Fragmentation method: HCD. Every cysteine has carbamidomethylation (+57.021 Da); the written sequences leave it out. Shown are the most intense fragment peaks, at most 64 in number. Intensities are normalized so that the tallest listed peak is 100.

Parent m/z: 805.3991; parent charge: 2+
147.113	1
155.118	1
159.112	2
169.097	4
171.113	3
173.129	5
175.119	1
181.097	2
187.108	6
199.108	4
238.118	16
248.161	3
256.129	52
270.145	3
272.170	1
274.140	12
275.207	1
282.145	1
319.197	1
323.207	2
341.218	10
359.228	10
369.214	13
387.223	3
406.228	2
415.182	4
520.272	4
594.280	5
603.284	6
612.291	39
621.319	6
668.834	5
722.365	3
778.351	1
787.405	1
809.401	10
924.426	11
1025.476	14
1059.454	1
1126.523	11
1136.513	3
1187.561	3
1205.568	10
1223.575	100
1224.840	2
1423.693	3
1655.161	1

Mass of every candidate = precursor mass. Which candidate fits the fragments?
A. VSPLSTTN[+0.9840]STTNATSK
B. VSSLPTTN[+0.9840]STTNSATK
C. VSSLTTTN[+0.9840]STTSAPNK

Candidate B, VSSLPTTN[+0.9840]STTNSATK.

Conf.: secure
Peak assignments: 1223.575 -> y12; 256.129 -> b3-H2O; 612.291 -> y12 2+; 1025.476 -> y10; 369.214 -> b4-H2O; 274.140 -> b3; 1126.523 -> y11; 924.426 -> y9; 1205.568 -> y12-H2O; 359.228 -> a4; 809.401 -> y8; 187.108 -> b2; 621.319 -> y6; 603.284 -> y12-H2O 2+; 668.834 -> y13 2+; 415.182 -> int(PTTN[+0.9840]); 199.108 -> int(PT); 520.272 -> y5; 169.097 -> b2-H2O; 722.365 -> y7; 171.113 -> int(PT-CO); 1423.693 -> y14; 248.161 -> y2; 387.223 -> b4; 406.228 -> y4; 159.112 -> a2; 181.097 -> int(PT-H2O); 147.113 -> y1; 319.197 -> y3